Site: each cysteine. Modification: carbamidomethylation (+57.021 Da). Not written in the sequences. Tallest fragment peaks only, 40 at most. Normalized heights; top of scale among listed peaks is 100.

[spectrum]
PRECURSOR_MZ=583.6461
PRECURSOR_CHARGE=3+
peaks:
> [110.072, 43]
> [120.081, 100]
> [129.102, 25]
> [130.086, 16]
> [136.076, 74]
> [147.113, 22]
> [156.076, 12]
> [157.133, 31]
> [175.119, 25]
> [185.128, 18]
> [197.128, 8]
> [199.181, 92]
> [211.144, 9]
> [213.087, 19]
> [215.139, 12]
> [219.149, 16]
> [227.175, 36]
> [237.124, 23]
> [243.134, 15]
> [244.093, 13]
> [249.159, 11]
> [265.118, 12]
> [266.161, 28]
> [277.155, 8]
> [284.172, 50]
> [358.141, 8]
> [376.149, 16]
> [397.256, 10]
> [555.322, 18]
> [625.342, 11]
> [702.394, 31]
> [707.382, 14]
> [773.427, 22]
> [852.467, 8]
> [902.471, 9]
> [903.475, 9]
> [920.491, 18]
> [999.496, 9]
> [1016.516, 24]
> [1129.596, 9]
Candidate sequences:
1) LLETYLNEAFSAIHK, probability 99%
Modifications: none
Chemical formula: C81H125N19O24
Precursor error: +1.1 ppm
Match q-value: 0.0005
Neutral mass: 1747.916 Da
Termini: one end was not made by the enzyme
Residues whose order the peaks leave open: E3-Y5, S11-A12
Fragment assignments: 147.113 = y1; 284.172 = y2; 397.256 = y3; 555.322 = y5; 702.394 = y6; 773.427 = y7; 902.471 = y8; 1016.516 = y9; 1129.596 = y10; 227.175 = b2; 129.102 = y1-H2O; 130.086 = y1-NH3; 266.161 = y2-H2O; 999.496 = y9-NH3; 199.181 = a2; 157.133 = int(AI-CO); 185.128 = int(AI); 215.139 = int(LE-CO); 237.124 = int(TY-CO); 243.134 = int(LE); 244.093 = int(NE); 249.159 = int(YL-CO); 265.118 = int(TY); 277.155 = int(YL); 110.072 = imm. H; 120.081 = imm. F; 136.076 = imm. Y; 903.475 = y8 isotope

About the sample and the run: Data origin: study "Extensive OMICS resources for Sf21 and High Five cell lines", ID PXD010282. Organisms in this study: Spodoptera frugiperda and Trichoplusia ni. Experimental condition: strain: Sf21; material: cells; extract: tryptic peptides, high pH reversed-phase prefractionated; method: MaxQuant Andromeda peak list, HCD FTMS. For digestion, trypsin was used. Where isotope peaks gave a fragment's charge, it was converted to its singly charged m/z.